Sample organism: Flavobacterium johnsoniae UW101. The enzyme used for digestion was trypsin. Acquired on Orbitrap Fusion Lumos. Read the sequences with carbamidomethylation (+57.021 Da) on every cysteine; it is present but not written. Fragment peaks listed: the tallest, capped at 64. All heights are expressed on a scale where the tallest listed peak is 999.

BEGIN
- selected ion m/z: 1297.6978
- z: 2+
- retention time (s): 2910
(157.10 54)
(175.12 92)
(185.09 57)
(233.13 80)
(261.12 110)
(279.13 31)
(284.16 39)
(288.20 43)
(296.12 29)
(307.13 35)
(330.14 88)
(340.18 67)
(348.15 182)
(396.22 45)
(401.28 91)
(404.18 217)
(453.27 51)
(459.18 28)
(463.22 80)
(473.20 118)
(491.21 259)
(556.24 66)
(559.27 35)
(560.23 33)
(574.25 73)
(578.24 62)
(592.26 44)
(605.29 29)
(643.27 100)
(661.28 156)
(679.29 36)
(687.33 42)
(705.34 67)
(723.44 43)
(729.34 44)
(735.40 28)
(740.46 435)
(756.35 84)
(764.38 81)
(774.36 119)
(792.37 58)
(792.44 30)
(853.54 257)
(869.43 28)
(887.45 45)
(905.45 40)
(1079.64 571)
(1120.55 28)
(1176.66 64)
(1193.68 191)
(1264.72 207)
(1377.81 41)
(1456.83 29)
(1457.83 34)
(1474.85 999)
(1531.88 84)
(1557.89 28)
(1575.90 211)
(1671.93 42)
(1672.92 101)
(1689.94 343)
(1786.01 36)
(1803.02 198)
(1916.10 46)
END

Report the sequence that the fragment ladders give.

Precursor m/z = 1297.6978, charge = 2+, neutral mass = 2593.381 Da.

y ions, from the C-terminus, starting at water plus a proton (19.018):
y1 175.12: +156.10 = R
y2 288.20: +113.08 = L/I
y3 401.28: +113.08 = L/I
y? 740.46: +339.18 = an unassigned stretch
y? 853.54: +113.08 = L/I
y? 1079.64: +226.10 = a gap that could be E + P
y? 1193.68: +114.04 = N
y? 1264.72: +71.04 = A
y? 1377.81: +113.09 = L/I
y? 1474.85: +97.04 = P
y? 1575.90: +101.05 = T
y? 1689.94: +114.04 = N
y? 1803.02: +113.08 = L/I
y? 1916.10: +113.08 = L/I
Gap between the last y ion and the whole peptide (MH+): 678.29 = an unassigned stretch

Beginning at a proton (1.007), read the b ions from the N-terminus:
b2 185.09: +184.08 = a gap that could be P + S
b3 348.15: +163.06 = Y
b4 491.21: +143.06 = E(+14.02)
b5 578.24: +87.03 = S
b6 679.29: +101.05 = T
b7 792.37: +113.08 = L/I
b8 905.45: +113.08 = L/I
b10 1120.55: +215.10 = a gap that could be N + T, or Q + S

From these steps alone: [gap 184.08]YE[Methyl]STLLNTPLAN[gap 226.10]L[gap 339.18]LLR. L is written for L/I.

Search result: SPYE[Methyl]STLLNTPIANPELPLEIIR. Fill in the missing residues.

SP accounts for the 184.08 gap (calc. 184.085).
PE accounts for the 226.10 gap (calc. 226.095).
PLE accounts for the 339.18 gap (calc. 339.179).
Calculated mass 2593.400 Da; observed 2593.381 Da.

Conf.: very likely
Fragment assignments: 175.12: y1 +R; 288.20: y2 +I; 401.28: y3 +I; 740.46: y6 +PLE; 853.54: y7 +L; 1079.64: y9 +PE; 1193.68: y10 +N; 1264.72: y11 +A; 1377.81: y12 +I; 1474.85: y13 +P; 1575.90: y14 +T; 1689.94: y15 +N; 1803.02: y16 +L; 1916.10: y17 +L; 185.09: b2 +SP; 348.15: b3 +Y; 491.21: b4 +E[Methyl]; 578.24: b5 +S; 679.29: b6 +T; 792.37: b7 +L; 905.45: b8 +L; 1120.55: b10 +NT; 723.44: y6-NH3; 1176.66: y10-NH3; 1456.83: y13-H2O; 1457.83: y13-NH3; 1557.89: y14-H2O; 1671.93: y15-H2O; 1672.92: y15-NH3; 1786.01: y16-NH3; 330.14: b3-H2O; 473.20: b4-H2O; 560.23: b5-H2O; 661.28: b6-H2O; 774.36: b7-H2O; 887.45: b8-H2O; 157.10: a2; 463.22: a4; 764.38: a7; 233.13: int(PY-CO); 261.12: int(PY); 279.13: int(YE[Methyl]-CO); 307.13: int(YE[Methyl]); 340.18: int(PEL); 396.22: int(PIAN); 404.18: int(PYE[Methyl]); 453.27: int(ELPL); 592.26: int(PYE[Methyl]ST); 705.34: int(PYE[Methyl]STL)